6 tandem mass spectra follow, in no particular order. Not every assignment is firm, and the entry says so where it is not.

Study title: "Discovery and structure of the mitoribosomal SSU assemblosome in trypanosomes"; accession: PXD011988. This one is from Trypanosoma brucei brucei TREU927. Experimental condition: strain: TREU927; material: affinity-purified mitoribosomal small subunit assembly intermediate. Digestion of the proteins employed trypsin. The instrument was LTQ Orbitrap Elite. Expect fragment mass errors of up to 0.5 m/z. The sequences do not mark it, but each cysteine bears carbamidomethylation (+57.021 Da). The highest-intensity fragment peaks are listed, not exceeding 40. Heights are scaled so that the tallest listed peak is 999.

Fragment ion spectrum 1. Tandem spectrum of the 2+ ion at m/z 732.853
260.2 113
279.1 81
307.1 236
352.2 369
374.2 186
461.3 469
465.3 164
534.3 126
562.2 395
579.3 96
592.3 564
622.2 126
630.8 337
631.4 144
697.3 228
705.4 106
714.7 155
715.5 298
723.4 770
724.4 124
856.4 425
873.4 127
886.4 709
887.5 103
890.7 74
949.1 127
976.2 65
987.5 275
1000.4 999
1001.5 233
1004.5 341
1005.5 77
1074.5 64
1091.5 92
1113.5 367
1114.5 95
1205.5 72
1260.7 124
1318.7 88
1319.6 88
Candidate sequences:
#1 GFFLNYMMSNLK 0.99
Matched intensity: 81% | Residues the ladder does not order: G1-F2
Matched peaks: y(8) 1000.4 | y(6) 723.4 | y(7) 886.4 | y(5) 592.3 | y(4) 461.3 | b(7)-NH3 856.4 | b(5)-NH3 562.2 | b(3) 352.2 | y(9) 1113.5 | b(8) 1004.5 | y(10) 2+ 630.8 | b(8)-NH3 987.5 | y(8) 13C 1001.5 | y(3) 374.2 | b(4) 465.3 | b(7) 873.4 | y(10) 1260.7 | y(2) 260.2 | y(6)-H2O 705.4 | y(7) 13C 887.5 | b(5) 579.3 | y(9) 13C 1114.5 | b(9) 1091.5 | b(11) 1318.7 | b(11) 13C 1319.6 | b(8) 13C 1005.5 | b(10) 1205.5 | b(9)-NH3 1074.5

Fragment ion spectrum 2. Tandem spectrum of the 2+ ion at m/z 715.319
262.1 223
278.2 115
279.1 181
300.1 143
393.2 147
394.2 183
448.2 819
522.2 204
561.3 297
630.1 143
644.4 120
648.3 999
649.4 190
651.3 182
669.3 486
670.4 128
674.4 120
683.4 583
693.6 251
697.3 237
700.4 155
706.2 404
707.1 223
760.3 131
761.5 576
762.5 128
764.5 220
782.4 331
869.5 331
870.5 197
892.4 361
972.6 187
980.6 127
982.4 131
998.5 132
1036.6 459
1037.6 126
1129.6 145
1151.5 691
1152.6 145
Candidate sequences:
#1 M(ox)MDGSMLSLWSR 0.50
#2 MM(ox)DGSMLSLWSR 0.45
The fragments leave the site open.
Matched peaks under the best match: y(5) 648.3 | y(3) 448.2 | y(10) 1151.5 | y(6) 761.5 | b(6) 669.3 | y(9) 1036.6 | precursor-H2O 2+ 706.2 | y(7) 892.4 | b(7) 782.4 | b(8) 869.5 | y(4) 561.3 | y(2) 262.1 | b(8) 13C 870.5 | y(5) 13C 649.4 | b(3) 394.2 | b(2) 279.1 | y(10) 13C 1152.6 | b(9) 982.4 | y(6) 13C 762.5 | b(6) 13C 670.4 | y(9) 13C 1037.6

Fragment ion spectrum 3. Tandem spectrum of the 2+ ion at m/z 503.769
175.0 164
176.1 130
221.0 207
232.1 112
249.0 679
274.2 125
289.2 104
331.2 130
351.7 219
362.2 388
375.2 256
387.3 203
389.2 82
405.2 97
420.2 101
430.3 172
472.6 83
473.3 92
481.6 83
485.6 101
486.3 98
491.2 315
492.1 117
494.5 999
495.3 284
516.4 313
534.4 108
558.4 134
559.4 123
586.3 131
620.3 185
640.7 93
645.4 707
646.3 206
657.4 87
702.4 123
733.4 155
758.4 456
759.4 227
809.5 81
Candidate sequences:
#1 (pyro)-QHLEELVR 0.99
Matched intensity: 67% | Residues the ladder does not order: Q1-H2
Matched peaks: precursor-H2O 2+ 494.5 | y(5) 645.4 | b(2) 249.0 | y(6) 758.4 | b(3) 362.2 | b(4) 491.2 | y(4) 516.4 | y(6) 13C 759.4 | a(2) 221.0 | y(5) 13C 646.3 | y(3) 387.3 | b(5) 620.3 | y(1) 175.0 | b(6) 733.4 | y(2) 274.2 | b(4) 13C 492.1 | b(2)-NH3 232.1 | b(4)-H2O 473.3

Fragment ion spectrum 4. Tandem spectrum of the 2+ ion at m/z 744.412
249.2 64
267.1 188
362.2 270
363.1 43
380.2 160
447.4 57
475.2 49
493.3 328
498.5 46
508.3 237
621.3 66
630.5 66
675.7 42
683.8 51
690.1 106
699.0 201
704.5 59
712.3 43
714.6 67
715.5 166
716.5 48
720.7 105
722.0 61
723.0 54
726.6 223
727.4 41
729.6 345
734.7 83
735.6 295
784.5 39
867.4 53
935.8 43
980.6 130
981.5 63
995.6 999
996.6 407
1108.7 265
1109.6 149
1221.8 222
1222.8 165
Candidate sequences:
#1 HEILPNYLPHVR 0.99
Matched intensity: 70% | Residues the ladder does not order: H1-E2, P5-N6, P9-R12
Matched peaks: y(8) 995.6 | y(8) 13C 996.6 | b(4) 493.3 | precursor-H2O 2+ 735.6 | b(3)-H2O 362.2 | y(9) 1108.7 | y(4) 508.3 | y(10) 1221.8 | b(2) 267.1 | y(10) 13C 1222.8 | b(3) 380.2 | y(9) 13C 1109.6 | b(8) 980.6 | y(5) 621.3 | b(2)-H2O 249.2 | b(8) 13C 981.5 | b(6) 704.5 | b(7) 867.4 | b(4)-H2O 475.2 | y(8) 2+ 498.5 | b(3)-H2O 13C 363.1 | y(6) 784.5

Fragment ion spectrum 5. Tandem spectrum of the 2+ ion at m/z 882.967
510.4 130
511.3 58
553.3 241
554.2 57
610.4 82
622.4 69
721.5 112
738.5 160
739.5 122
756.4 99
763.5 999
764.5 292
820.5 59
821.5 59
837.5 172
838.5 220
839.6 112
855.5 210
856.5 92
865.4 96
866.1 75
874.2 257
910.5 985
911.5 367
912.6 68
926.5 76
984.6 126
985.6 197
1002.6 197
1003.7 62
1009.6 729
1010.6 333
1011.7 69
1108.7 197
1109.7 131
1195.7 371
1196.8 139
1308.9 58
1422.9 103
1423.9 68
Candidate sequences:
#1 QDVNLSVVFPGVYATR 0.99
Matched intensity: 89% | Residues the ladder does not order: Q1-V3, P10-V12, Y13-R16
Matched peaks: y(7) 763.5 | y(8) 910.5 | y(9) 1009.6 | y(11) 1195.7 | y(8) 13C 911.5 | y(9) 13C 1010.6 | y(7) 13C 764.5 | precursor-H2O 2+ 874.2 | b(5)-NH3 553.3 | b(8)-NH3 838.5 | b(8) 855.5 | y(10) 1108.7 | b(9)-NH3 985.6 | b(9) 1002.6 | b(8)-H2O 837.5 | b(7)-H2O 738.5 | y(11) 13C 1196.8 | y(10) 13C 1109.7 | y(4) 510.4 | b(9)-H2O 984.6 | b(8)-NH3 13C 839.6 | y(13) 1422.9 | b(7) 756.4 | b(8) 13C 856.5 | y(13) 13C 1423.9 | b(9) 13C 1003.7 | y(12) 1308.9 | y(4) 13C 511.3 | b(5)-NH3 13C 554.2

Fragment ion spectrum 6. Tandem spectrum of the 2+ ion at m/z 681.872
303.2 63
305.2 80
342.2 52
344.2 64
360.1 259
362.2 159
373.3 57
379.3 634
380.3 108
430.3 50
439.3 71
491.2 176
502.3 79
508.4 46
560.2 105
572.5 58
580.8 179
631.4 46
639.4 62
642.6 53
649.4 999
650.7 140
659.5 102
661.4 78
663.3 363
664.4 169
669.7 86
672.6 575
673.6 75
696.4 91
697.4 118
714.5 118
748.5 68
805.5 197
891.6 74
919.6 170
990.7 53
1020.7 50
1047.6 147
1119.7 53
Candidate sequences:
#1 TTLGANGVPITYR 0.99
Matched intensity: 46% | Residues the ladder does not order: P9-I10, T11-R13
Matched peaks: y(5) 649.4 | precursor-H2O 2+ 672.6 | y(7) 805.5 | y(11) 2+ 580.8 | y(8) 919.6 | y(10) 1047.6 | b(8) 714.5 | b(8)-NH3 697.4 | b(8)-H2O 696.4 | y(3) 439.3 | y(6) 748.5 | b(4) 373.3 | y(9) 990.7